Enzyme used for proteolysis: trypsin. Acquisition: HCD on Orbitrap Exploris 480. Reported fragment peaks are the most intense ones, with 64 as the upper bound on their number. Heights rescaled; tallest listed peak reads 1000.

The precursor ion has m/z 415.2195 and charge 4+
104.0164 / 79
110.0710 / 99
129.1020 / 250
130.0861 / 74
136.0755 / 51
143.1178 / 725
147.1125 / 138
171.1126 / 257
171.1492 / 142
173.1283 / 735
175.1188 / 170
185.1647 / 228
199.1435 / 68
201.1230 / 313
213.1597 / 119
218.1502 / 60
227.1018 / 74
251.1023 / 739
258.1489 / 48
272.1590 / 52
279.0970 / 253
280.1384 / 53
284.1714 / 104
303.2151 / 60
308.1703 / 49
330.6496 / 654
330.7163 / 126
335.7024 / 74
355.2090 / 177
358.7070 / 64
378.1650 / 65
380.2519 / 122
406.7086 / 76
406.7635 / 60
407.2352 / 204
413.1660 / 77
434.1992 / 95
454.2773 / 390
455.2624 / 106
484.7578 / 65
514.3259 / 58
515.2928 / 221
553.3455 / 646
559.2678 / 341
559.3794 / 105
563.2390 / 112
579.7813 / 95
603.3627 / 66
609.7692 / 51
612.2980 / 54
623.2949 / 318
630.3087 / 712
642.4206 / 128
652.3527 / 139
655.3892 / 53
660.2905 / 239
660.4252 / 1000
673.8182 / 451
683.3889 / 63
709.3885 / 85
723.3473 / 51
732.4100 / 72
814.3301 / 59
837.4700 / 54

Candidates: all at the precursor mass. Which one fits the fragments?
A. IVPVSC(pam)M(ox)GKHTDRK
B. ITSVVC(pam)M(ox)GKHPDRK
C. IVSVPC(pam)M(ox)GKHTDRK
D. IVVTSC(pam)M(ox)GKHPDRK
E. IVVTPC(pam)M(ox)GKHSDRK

D fits best. The counts of b and y ions that match are 4 for A, 7 for B, 5 for C, 11 for D and 6 for E.

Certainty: 90%
Ion assignments: 147.1125 y1, 303.2151 y2, 515.2928 y4, 258.1489 y4^2+, 652.3527 y5, 837.4700 y7, 579.7813 y9^2+, 623.2949 y10^2+, 673.8182 y11^2+, 723.3473 y12^2+, 213.1597 b2, 129.1020 y1-18, 130.0861 y1-17, 612.2980 b11-17^2+, 185.1647 a2, 110.0710 H immonium